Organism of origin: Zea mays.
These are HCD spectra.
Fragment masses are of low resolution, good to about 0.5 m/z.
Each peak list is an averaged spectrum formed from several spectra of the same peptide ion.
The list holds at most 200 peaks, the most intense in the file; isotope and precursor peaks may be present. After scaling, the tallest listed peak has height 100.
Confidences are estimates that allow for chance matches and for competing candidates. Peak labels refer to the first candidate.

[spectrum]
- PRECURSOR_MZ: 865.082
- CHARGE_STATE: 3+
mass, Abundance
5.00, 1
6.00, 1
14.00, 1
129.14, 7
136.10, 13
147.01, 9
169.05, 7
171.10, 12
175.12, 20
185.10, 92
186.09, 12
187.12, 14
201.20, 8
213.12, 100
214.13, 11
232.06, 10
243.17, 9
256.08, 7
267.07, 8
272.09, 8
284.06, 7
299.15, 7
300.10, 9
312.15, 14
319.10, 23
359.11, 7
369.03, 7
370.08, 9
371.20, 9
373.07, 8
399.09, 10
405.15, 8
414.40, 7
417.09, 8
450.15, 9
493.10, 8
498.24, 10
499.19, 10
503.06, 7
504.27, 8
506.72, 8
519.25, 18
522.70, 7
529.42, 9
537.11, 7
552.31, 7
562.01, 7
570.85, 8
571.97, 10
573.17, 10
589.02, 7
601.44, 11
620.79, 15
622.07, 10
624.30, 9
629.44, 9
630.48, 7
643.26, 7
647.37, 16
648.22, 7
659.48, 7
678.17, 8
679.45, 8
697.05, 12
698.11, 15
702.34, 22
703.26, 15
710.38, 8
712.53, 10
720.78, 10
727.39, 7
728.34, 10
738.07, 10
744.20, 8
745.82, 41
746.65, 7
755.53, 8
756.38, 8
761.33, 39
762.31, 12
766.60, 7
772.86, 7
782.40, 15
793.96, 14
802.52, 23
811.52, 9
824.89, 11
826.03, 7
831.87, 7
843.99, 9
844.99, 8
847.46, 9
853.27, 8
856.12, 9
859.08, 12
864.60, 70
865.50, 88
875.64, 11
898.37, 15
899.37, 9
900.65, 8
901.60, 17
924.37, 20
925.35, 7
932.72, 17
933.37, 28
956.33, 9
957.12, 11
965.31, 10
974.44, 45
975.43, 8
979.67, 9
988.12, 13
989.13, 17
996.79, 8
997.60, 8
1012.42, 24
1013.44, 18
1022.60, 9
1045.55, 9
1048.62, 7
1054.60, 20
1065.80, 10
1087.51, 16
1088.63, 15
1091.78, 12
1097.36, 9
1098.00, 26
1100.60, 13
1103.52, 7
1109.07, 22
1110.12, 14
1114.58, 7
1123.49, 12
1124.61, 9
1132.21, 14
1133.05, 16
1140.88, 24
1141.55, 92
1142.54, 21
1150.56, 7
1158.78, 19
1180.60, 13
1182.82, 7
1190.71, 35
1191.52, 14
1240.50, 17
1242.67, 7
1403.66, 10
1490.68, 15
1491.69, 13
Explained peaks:
- 175.12: y1 +R
- 232.06: y2 +G
- 319.10: y3 +S
- 519.25: y5 +SI
- 647.37: y6 +Q
- 761.33: y7 +N
- 898.37: y8 +H
- 1012.42: y9 +N
- 506.72: y9++
- 1141.55: y10 +E
- 1240.50: y11 +V
- 620.79: y11++
- 1403.66: y12 +Y
- 702.34: y12++
- 1490.68: y13 +S
- 745.82: y13++
- 802.52: y14++ +L
- 933.37: y16++ +NM[Oxidation]
- 1054.60: y18++ +N[Deamidated]Q
- 1098.00: y19++ +S
- 213.12: b2 +VL
- 312.15: b3 +V
- 1103.52: b10
- 974.44: b17++
- 1123.49: y10-H2O
- 185.10: a2
- 371.20: a4
- 1190.71: y21++ or b11
- 859.08: p-H2O+++
- 136.10: imm(Y)
- 648.22: y6 isotope
- 762.31: y7 isotope
- 899.37: y8 isotope
- 1013.44: y9 isotope
- 1124.61: y10-H2O isotope
- 1142.54: y10 isotope
- 1491.69: y13 isotope
First choice: VLVSSN[Deamidated]QNM[Oxidation]LSYVENHNQSISGR - 0.60; VLVSSNQN[Deamidated]M[Oxidation]LSYVENHNQSISGR - 0.30; VLVSSNQ[Deamidated]NM[Oxidation]LSYVENHNQSISGR - 0.05
Localization is not certain.